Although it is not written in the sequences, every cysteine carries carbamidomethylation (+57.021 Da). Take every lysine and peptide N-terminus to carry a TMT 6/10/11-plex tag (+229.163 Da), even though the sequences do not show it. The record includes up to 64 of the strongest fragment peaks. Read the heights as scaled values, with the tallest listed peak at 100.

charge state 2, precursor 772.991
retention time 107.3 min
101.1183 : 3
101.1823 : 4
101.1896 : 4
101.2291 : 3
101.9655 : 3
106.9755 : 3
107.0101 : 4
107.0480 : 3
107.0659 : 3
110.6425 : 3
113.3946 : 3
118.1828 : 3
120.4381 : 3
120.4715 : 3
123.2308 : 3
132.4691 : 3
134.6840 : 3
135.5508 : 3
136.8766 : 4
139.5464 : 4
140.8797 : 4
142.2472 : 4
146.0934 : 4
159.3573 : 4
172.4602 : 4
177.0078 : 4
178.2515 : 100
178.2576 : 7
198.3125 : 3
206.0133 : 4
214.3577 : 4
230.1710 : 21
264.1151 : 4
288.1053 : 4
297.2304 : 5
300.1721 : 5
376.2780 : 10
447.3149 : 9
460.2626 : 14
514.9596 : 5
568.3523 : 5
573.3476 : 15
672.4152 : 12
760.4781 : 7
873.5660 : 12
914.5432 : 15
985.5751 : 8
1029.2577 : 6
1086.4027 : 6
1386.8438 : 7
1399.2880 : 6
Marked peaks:
cleaved tag: 230.1710
b3: 573.3476
b6: 914.5432
b2: 460.2626
y6: 873.5660
b4: 672.4152
y1: 376.2780
y2: 447.3149
b7: 985.5751
y5: 760.4781
Putative IDs: {"TELVLEAIAK": 0.99}
Mods: only the fixed ones | Chemical formula: C65[13C]8H127N13[15N]2O20 | Calculated mass: 1543.9591 Da | Intensity explained: 31% | Backbone bonds with an ion: 8 of 9 | Protein: Trigger factor 1 (tig1, Q24SJ8) | Organism: Desulfitobacterium hafniense | Precursor neutral mass: 1543.967 Da | Residues whose order the peaks leave open: T1-E2

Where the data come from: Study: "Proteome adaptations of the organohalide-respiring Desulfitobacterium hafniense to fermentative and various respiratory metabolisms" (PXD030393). This one is from Desulfitobacterium hafniense DCB-2. enzyme=trypsin. Instrument and fragmentation method: Orbitrap Fusion Lumos, HCD.